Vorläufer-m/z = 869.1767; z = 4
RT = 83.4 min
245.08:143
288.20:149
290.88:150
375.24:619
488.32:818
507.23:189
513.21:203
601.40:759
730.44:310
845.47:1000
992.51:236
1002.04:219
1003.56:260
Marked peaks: y2 = 288.20, y3 = 375.24, y4 = 488.32, y5 = 601.40, y6 = 730.44, y7 = 845.47, y8 = 992.51, b5-NH3 = 513.21, internal-DE = 245.08, internal-PFFD = 507.23
Rank 1: GNNPFFDELFFYNVHITPSELM(+15.99)DEIISIR (90%)
Modified residues: oxidation on M22
Calculated monoisotopic mass: 3472.6649 Da
Error: +3.7 ppm
Share of listed intensity explained: 88%
Bonds covered: 7 of 28
From protein: Myoferlin (Myof, Q69ZN7)
Position in protein: 236-264
Residues whose order the peaks leave open: G1-L21, I28-R29

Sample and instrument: The sample analysed here came from Mus musculus. The study asks how glucose availability shapes the cargo of extracellular vesicles released by gastric cancer cells. GAN-KP mouse gastric cancer cells were cultured in normal glucose, high glucose or long-term high glucose (a model of chronic diabetes), and EVs from the conditioned media were profiled by proteomics and transcriptomics. Conditions of this sample: strain: GAN-KP gastric cancer cells; material: extracellular vesicles from conditioned medium. Enzymatic digestion was performed using trypsin. Note that the instrument was Q Exactive.